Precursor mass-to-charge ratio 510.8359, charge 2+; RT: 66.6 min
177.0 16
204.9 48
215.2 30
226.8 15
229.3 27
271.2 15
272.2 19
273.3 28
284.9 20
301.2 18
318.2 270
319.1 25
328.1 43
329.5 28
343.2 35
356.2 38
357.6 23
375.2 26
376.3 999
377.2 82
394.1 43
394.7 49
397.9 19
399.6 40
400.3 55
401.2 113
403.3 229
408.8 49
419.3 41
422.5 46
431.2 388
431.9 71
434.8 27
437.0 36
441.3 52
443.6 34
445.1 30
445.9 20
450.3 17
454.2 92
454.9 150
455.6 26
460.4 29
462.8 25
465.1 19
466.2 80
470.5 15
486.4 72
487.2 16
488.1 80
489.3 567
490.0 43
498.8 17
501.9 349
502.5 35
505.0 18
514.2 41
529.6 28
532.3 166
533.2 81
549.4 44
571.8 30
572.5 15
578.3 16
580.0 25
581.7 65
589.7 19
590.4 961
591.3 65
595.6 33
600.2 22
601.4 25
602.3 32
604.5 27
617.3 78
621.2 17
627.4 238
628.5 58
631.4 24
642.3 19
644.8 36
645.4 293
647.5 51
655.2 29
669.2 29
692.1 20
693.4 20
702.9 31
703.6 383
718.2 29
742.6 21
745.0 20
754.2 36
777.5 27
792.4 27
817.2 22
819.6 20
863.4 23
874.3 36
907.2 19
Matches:
#1 FGILTLK[TMT6plex]	99%
Mods: a TMT 6/10/11-plex tag on K7; Formula: C47[13C]4H86N9[15N]O11; Monoisotopic mass: 1019.6582 Da; Intensity explained: 62%; Bonds covered: 4 of 6; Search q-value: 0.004; Observed mass: 1019.657 Da
Assignments: {"318.2": "b(3)", "376.3": "y(1)", "377.2": "y(1) M+1", "403.3": "a(4)", "431.2": "b(4)", "489.3": "y(2)", "501.9": "precursor-18^2", "532.3": "b(5)", "590.4": "y(3)", "591.3": "y(3) M+1", "627.4": "b(6)-18", "628.5": "b(6)-18 M+1", "645.4": "b(6)", "703.6": "y(4)"}

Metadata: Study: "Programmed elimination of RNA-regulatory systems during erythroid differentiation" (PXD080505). Species in the dataset: Homo sapiens and Mus musculus. Experimental condition: material: sorted blood reticulocytes; method: TMT multiplexed, SPS-MS3 with FAIMS; fraction: BPRP fraction 05. The sample was digested using trypsin. MS2 fragmentation method: CID. Fragment tolerance: 0.5 m/z.